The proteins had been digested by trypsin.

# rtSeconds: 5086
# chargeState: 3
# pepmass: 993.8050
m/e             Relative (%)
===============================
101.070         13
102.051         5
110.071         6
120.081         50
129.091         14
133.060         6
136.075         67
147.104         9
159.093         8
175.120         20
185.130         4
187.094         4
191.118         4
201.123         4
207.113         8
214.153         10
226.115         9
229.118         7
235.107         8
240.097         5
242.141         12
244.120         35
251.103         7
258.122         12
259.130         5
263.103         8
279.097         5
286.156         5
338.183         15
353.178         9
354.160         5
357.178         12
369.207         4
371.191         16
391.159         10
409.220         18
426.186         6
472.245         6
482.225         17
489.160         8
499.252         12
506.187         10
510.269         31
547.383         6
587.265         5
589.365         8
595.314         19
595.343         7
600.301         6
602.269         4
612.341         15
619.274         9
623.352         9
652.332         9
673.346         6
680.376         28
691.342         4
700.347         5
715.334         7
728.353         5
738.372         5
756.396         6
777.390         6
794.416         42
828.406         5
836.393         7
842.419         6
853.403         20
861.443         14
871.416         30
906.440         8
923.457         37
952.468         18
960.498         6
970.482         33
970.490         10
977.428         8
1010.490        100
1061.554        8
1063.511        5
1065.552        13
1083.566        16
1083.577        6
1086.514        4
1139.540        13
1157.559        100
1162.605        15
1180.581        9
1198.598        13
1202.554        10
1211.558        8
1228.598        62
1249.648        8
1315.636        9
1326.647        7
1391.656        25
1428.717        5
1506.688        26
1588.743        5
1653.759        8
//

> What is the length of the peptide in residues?
The peptide has 26 residues.

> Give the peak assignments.
101.070 = a1, 120.081 = imm. F, 136.075 = imm. Y, 175.120 = y1, 201.123 = int LD-28, 207.113 = int YA-28, 214.153 = a2, 229.118 = int LD, 235.107 = int YA, 251.103 = int DY-28, 263.103 = int FD, 279.097 = int DY, 338.183 = y2, 353.178 = b3-18, 357.178 = int LDQ, 371.191 = b3, 391.159 = int DQF, 409.220 = y3, 482.225 = b4-17, 499.252 = b4, 506.187 = int DQFD, 510.269 = y4, 595.314 = b5-17, 612.341 = b5, 623.352 = y5, 652.332 = b6-17, 680.376 = y6, 738.372 = b7-18, 756.396 = b7, 777.390 = y7-17, 794.416 = y7, 853.403 = b8-18, 871.416 = b8, 906.440 = y8-17, 923.457 = y8, 952.468 = b9-18, 970.482 = b9, 1010.490 = y9, 1065.552 = b10-18, 1083.566 = b10, 1139.540 = y10-18, 1157.559 = y10, 1180.581 = b11-18, 1198.598 = b11, 1211.558 = y11-17, 1228.598 = y11, 1326.647 = b12, 1391.656 = y12, 1506.688 = y13, 1588.743 = b14, 1653.759 = y14

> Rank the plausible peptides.
QLEQLGSDVLDQFDYAFSENGLTAYR - 0.99

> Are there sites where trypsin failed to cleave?
None present.

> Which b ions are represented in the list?
b3, b4, b5, b7, b8, b9, b10, b11, b12 and b14.